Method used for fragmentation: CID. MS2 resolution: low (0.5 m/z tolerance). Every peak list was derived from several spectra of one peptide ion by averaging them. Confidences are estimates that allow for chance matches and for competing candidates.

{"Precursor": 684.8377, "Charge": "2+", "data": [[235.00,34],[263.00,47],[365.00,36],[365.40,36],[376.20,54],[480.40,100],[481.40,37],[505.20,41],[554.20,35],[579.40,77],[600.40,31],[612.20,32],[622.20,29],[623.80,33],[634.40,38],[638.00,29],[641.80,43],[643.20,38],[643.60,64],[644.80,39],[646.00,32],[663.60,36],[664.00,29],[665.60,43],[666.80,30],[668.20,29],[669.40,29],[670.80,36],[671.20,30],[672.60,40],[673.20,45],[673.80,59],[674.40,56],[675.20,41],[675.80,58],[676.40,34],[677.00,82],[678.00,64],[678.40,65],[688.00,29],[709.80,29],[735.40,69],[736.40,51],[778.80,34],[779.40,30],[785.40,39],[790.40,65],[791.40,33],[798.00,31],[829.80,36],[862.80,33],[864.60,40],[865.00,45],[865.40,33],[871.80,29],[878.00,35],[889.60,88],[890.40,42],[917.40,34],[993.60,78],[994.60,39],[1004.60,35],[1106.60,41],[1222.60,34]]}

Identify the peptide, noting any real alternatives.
{"DFIEEGVVDFAK": "99%"}

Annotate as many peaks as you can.
235.00 (a2), 263.00 (b2), 365.40 (y3), 376.20 (b3), 480.40 (y4), 481.40 (y4 isotope), 505.20 (b4), 579.40 (y5), 634.40 (b5), 675.80 (parent-18^2), 678.40 (y6), 735.40 (y7), 790.40 (b7), 791.40 (b7 isotope), 864.60 (y8), 889.60 (b8), 890.40 (b8 isotope), 993.60 (y9), 994.60 (y9 isotope), 1004.60 (b9), 1106.60 (y10), 1222.60 (b11)